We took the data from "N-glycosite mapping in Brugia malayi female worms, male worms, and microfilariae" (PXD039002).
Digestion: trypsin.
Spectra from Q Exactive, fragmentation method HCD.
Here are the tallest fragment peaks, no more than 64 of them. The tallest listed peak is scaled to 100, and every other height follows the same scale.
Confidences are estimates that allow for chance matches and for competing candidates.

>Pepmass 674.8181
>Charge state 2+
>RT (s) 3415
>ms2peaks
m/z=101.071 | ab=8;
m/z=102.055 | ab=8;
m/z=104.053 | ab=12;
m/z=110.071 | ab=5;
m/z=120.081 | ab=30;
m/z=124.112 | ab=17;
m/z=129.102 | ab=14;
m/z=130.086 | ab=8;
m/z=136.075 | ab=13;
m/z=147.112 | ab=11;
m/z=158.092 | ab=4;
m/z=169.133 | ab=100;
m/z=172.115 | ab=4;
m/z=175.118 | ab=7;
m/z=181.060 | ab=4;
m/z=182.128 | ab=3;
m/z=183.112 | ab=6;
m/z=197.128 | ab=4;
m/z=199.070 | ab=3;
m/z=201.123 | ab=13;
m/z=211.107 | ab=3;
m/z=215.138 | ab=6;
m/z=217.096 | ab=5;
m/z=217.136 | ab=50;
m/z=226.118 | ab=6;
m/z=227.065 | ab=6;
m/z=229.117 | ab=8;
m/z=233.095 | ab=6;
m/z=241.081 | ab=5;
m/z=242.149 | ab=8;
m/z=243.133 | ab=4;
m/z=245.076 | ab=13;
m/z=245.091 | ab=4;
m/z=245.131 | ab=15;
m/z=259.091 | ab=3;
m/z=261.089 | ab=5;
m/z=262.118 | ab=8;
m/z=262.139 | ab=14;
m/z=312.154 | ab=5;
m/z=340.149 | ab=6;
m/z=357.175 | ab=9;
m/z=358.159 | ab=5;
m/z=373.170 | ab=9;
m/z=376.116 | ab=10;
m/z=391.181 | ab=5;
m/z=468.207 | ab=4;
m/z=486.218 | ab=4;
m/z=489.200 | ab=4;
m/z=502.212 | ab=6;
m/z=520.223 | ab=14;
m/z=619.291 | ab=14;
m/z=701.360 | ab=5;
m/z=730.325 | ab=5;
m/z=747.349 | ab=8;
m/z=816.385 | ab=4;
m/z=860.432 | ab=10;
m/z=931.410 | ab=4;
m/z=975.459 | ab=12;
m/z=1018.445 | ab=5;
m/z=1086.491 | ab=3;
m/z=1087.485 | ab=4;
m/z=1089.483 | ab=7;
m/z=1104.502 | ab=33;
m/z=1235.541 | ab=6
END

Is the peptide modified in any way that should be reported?
No, nothing to report.

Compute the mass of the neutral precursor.
Taking the proton mass 1.00728 off the m/z and then multiplying by 2 gives 1347.622 Da.

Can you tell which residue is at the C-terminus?
Lysine (K).

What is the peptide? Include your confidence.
{"LMEDLQVEEDK": "99%"}

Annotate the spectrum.
mz,ion
101.071,imm. Q
102.055,imm. E
104.053,imm. M
129.102,y_1-H2O
130.086,y_1-NH3
147.112,y_1
217.136,a_2
245.131,b_2
262.139,y_2
340.149,internal EDL-H2O
357.175,internal DLQ
358.159,internal EDL
373.170,y_3-H2O
376.116,internal MED
391.181,y_3
486.218,internal EDLQ
489.200,b_4
502.212,y_4-H2O
520.223,y_4
619.291,y_5
730.325,y_6-NH3
747.349,y_6
860.432,y_7
975.459,y_8
1086.491,y_9-H2O
1087.485,b_9
1104.502,y_9
1235.541,y_10
Likely also present: FNASDDSLYYR (2+), giving y_1 175.118, b_2 262.118, y_5 701.360, y_6 816.385, y_7 931.410, y_8 1018.445, y_9 1089.483